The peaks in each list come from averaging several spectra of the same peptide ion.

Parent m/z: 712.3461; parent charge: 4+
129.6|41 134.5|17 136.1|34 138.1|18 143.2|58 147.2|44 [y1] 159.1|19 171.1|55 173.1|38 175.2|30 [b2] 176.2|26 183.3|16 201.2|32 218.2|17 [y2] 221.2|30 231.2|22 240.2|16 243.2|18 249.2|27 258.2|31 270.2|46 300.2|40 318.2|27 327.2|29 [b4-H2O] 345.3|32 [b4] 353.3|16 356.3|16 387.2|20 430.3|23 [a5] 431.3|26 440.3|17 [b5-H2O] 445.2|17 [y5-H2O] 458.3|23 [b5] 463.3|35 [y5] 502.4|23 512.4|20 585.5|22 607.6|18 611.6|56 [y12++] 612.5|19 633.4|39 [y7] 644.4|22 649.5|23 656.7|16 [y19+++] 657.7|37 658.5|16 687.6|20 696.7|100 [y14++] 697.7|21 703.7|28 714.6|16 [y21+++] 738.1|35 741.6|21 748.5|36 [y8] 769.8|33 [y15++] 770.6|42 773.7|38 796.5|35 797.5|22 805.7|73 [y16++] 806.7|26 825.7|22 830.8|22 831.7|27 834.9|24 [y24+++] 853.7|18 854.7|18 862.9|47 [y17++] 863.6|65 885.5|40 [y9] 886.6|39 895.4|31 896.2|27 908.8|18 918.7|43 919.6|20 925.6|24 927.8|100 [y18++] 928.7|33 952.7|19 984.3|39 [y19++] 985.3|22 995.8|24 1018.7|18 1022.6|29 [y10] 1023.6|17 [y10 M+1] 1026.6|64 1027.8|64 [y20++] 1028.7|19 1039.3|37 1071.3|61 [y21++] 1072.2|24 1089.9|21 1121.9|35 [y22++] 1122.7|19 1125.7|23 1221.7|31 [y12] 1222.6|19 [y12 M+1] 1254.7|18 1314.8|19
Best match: SSLGLFTSSLEDAM[Oxidation]GIAQHHDAVSGTAK
Reliability: 99%
Other candidates: none
Monoisotopic mass: 2845.3552 Da | Intensity explained: 37% | Bond coverage: 20 of 27 | Order not fixed by the main ion series: L3-G4, G15-I16, A17-Q18, A22-V23, S24-T26

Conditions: The sample derives from Zea mays. Ions fragmented via HCD. Expect fragment mass errors of up to 0.5 m/z.